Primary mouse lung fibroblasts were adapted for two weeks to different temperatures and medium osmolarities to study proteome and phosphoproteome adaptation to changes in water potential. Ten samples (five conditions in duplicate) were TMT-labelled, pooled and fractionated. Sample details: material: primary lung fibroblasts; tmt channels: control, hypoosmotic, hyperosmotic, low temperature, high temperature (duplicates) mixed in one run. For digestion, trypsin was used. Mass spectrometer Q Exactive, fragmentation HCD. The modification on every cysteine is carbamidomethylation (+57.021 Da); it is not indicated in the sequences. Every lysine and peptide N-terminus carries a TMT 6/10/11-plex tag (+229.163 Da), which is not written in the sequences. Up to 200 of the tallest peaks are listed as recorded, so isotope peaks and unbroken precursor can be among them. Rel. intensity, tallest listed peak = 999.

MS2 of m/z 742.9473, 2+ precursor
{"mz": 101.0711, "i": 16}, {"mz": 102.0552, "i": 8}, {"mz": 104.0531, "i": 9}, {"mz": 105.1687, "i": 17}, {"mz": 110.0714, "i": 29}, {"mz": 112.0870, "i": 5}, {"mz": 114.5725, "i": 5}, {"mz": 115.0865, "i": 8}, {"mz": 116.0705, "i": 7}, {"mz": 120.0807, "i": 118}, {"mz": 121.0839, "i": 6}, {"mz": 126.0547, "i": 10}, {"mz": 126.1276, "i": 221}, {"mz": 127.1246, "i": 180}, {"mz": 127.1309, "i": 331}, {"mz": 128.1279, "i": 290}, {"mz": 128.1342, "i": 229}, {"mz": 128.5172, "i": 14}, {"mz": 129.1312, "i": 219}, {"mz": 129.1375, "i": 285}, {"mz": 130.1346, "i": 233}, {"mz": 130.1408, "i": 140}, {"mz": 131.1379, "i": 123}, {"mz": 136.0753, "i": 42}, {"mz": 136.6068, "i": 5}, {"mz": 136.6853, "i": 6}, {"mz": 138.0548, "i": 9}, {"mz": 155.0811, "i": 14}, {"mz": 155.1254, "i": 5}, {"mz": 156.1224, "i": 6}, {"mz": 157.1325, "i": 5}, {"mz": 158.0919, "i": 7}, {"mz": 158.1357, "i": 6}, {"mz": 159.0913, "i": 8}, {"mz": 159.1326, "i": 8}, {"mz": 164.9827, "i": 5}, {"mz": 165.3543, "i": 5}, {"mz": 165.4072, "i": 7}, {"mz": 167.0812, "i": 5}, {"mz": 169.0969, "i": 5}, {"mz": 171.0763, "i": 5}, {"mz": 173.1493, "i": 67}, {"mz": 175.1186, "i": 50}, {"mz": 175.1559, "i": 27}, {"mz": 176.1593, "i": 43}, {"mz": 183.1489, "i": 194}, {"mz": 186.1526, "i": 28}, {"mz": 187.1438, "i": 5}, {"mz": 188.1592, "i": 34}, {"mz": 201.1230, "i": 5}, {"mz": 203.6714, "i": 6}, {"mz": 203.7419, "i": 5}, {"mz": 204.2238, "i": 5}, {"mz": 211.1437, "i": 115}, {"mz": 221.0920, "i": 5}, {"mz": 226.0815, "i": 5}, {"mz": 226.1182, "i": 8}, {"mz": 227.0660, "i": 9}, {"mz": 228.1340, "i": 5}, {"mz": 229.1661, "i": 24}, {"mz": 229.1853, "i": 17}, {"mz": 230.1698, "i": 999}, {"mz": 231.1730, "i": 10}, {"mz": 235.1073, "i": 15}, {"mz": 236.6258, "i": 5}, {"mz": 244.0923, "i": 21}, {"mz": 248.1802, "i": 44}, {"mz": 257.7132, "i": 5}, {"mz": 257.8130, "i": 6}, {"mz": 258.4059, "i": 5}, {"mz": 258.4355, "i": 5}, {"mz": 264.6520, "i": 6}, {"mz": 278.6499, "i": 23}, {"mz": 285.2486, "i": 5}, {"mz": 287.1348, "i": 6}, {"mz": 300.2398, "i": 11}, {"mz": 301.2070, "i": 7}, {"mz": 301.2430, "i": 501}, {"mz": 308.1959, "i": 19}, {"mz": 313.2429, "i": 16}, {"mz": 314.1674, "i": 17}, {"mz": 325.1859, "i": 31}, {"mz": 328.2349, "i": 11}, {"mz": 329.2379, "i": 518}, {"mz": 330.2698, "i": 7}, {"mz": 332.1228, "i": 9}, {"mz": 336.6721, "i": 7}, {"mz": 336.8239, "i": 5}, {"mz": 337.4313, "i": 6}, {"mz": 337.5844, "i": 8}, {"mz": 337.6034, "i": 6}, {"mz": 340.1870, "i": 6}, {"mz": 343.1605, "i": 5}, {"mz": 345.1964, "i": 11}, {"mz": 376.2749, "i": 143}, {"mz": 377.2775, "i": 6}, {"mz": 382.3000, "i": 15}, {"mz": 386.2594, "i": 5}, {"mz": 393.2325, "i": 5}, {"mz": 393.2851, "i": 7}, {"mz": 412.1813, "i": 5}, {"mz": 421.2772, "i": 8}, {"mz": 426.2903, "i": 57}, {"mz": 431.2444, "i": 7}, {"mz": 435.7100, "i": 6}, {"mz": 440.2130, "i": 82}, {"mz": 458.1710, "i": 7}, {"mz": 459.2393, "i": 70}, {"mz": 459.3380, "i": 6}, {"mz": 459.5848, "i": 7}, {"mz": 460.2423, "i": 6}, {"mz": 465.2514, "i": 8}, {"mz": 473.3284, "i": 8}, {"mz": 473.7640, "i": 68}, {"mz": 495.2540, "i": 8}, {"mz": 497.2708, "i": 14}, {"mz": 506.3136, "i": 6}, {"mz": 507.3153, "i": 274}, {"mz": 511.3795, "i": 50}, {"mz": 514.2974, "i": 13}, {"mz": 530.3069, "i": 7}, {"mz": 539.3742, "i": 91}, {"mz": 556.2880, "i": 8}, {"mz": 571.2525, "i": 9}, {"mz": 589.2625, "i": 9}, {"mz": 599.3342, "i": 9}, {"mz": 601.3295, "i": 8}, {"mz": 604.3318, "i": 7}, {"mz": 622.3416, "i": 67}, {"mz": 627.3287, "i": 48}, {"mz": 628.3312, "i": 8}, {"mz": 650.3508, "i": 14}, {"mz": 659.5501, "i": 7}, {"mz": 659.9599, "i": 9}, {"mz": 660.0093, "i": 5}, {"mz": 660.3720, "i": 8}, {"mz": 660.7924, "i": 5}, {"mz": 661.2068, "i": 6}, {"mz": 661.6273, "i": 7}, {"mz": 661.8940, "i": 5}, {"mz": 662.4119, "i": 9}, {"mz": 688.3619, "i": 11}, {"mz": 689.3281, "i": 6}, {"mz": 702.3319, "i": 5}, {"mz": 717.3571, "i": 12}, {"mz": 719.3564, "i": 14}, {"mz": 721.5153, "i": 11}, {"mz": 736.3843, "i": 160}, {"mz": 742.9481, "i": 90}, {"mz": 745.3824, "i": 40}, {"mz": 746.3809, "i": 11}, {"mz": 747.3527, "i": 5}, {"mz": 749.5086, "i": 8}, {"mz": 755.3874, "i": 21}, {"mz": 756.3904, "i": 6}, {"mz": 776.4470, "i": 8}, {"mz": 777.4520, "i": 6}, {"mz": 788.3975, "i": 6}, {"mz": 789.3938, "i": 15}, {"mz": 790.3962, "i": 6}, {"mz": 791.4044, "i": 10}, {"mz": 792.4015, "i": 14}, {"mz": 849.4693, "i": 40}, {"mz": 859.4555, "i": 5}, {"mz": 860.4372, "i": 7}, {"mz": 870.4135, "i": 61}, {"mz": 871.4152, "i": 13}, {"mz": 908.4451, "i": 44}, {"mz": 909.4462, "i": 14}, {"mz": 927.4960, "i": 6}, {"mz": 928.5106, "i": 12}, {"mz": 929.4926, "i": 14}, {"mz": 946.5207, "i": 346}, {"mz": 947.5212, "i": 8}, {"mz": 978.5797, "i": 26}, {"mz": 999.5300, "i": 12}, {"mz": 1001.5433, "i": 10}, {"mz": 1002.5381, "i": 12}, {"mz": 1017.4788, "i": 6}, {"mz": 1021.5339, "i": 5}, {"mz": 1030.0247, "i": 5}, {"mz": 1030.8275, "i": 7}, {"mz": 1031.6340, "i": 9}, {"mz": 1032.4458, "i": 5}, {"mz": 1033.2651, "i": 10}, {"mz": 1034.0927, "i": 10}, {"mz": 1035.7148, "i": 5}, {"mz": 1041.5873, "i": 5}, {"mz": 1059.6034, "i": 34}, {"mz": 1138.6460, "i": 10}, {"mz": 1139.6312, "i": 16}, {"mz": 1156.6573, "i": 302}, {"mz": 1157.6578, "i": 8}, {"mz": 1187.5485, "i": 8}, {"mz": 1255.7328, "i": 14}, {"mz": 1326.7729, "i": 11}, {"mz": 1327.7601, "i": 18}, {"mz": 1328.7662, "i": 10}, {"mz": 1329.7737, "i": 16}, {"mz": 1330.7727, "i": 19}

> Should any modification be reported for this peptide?
No.

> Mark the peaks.
376.27 (y1 +K), 507.32 (y2 +M), 622.34 (y3 +D), 736.38 (y4 +N), 849.47 (y5 +I), 946.52 (y6 +P), 473.76 (y6(2+)), 1059.60 (y7 +L), 530.31 (y7(2+)), 1156.66 (y8 +P), 329.24 (b1 +V), 426.29 (b2 +P), 539.37 (b3 +L), 749.51 (b5 +PI), 978.58 (b7 +ND), 604.33 (y3-H2O), 719.36 (y4-NH3), 928.51 (y6-H2O), 929.49 (y6-NH3), 465.25 (y6-NH3(2+)), 1041.59 (y7-H2O), 1138.65 (y8-H2O), 1139.63 (y8-NH3), 301.24 (a1), 511.38 (a3), 721.52 (a5), 742.95 (parent(2+)), 183.15 (internal-PL-CO), 211.14 (internal-PL), 228.13 (internal-IN), 308.20 (internal-PLP), 325.19 (internal-PIN), 343.16 (internal-IND), 421.28 (internal-PLPI), 440.21 (internal-PIND), 571.25 (internal-PINDM), 650.35 (internal-PLPIND), 104.05 (M immonium), 230.17 (intact tag), 126.13 (reporter ion), 127.12 (reporter ion), 127.13 (reporter ion), 128.13 (reporter ion), 128.13 (reporter ion), 129.13 (reporter ion), 129.14 (reporter ion), 130.13 (reporter ion), 130.14 (reporter ion), 131.14 (reporter ion), 231.17 (intact tag M+1), 377.28 (y1 M+1), 947.52 (y6 M+1), 1157.66 (y8 M+1)

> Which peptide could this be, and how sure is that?
VPLPINDMK
Match confidence: confident
Other candidates: none

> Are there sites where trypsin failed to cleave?
There are none.

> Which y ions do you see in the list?
y1, y2, y3, y4, y5, y6, y7 and y8.

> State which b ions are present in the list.
b1, b2, b3, b5 and b7.